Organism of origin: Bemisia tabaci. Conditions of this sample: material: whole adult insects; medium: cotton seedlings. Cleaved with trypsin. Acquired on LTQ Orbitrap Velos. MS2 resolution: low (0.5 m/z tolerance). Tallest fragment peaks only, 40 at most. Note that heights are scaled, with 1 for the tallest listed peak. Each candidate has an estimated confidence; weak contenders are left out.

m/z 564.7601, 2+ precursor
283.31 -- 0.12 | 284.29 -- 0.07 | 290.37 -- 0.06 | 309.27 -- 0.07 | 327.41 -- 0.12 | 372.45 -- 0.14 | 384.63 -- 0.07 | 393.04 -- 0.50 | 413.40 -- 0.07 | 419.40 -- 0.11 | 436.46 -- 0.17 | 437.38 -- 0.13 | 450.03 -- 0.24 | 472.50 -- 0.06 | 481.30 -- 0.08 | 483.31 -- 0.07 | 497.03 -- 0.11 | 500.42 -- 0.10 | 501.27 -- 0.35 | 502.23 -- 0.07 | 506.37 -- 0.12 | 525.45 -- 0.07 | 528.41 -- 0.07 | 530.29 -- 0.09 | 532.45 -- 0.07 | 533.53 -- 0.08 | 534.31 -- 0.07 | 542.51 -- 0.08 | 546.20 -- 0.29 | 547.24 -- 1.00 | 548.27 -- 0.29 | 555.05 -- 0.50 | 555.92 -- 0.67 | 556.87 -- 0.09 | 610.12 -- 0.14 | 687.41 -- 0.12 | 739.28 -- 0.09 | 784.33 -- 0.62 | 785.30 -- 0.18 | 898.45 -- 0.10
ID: ETNPGEEPQK
ID confidence: secure, 99%
Mods: none
Calculated mass: 1127.5095 Da
Backbone bonds with an ion: 6 of 9
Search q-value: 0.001
Organism: Bemisia tabaci
Observed mass: 1127.506 Da
Order taken from the database: G5-E6, P8-K10
Marked peaks:
y3 +PQK	372.45
y4 +E	501.27
y6 +GE	687.41
y7 +P	784.33
y7++	393.04
y8 +N	898.45
y8++	450.03
y9++ +T	500.42
y4-H2O	483.31
b5-H2O	481.30
b6-H2O	610.12
b7-H2O	739.28
prec-H2O++	555.92
y4 M+1	502.23
y7 M+1	785.30